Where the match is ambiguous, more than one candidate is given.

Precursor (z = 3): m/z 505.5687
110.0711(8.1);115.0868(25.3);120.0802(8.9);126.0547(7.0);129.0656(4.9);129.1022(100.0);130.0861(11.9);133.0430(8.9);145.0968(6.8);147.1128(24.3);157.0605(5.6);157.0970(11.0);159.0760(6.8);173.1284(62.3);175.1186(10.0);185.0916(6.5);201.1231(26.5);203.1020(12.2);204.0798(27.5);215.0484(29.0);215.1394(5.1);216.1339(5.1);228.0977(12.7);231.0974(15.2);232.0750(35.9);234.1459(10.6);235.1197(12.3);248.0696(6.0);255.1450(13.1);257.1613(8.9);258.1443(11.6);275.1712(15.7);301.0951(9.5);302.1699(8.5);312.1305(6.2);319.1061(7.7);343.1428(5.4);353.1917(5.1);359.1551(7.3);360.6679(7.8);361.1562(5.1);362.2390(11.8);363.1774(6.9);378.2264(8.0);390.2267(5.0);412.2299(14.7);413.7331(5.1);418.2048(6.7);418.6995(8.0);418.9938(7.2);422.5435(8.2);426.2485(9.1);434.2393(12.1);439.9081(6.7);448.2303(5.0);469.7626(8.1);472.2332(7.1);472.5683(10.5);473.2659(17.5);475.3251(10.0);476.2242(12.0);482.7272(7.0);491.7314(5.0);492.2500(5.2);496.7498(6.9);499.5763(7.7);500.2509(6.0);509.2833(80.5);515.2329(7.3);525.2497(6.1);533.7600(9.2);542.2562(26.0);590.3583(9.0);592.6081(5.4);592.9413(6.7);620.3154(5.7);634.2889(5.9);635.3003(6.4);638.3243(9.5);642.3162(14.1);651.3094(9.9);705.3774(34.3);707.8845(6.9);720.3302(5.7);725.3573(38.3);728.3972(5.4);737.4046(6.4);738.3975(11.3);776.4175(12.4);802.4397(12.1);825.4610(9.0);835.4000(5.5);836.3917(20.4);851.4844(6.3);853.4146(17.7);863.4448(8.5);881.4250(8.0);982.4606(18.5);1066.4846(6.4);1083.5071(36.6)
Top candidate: AC[+57.0215]SITEQSEPHQK
Assignment confidence: 0.99
Mods: carbamidomethylation on C2; Formula: C61H99N19O24S; Cleavages seen: 11 of 12; From protein: Zinc finger protein 106 (Znf106, O88466); Residues: 449-461; Organism: Mus musculus; Residues the ladder does not order: A1-C2
Identified fragments:
mz,ion
147.1128,y1
275.1712,y2
412.2299,y3
509.2833,y4
255.1450,y4^2+
638.3243,y5
725.3573,y6
853.4146,y7
982.4606,y8
491.7314,y8^2+
1083.5071,y9
542.2562,y9^2+
642.3162,y11^2+
232.0750,b2
319.1061,b3
129.1022,y1-18
130.0861,y1-17
257.1613,y2-18
258.1443,y2-17
620.3154,y5-18
835.4000,y7-18
836.3917,y7-17
418.2048,y7-18^2+
418.6995,y7-17^2+
482.7272,y8-18^2+
1066.4846,y9-17
301.0951,b3-18
515.2329,b5-18
204.0798,a2
302.1699,internal SIT
343.1428,internal C[+57.0215]SI-18
359.1551,internal TEQ
361.1562,internal C[+57.0215]SI
363.1774,internal PHQ
472.2332,internal ITEQ
110.0711,imm(H)
133.0430,imm(C(cam))

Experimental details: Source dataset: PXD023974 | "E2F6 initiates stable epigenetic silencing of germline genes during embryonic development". Sample origin: Mus musculus. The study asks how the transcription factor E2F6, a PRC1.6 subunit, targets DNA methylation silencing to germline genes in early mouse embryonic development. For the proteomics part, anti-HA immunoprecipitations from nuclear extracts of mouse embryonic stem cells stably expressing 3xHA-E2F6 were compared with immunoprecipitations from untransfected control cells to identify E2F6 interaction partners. Sample conditions: strain: E14TG2a embryonic stem cells; material: nuclear extract; genotype: 3xHA-E2F6 expressing; treatment: anti-HA immunoprecipitation. Acquired on Q Exactive Plus.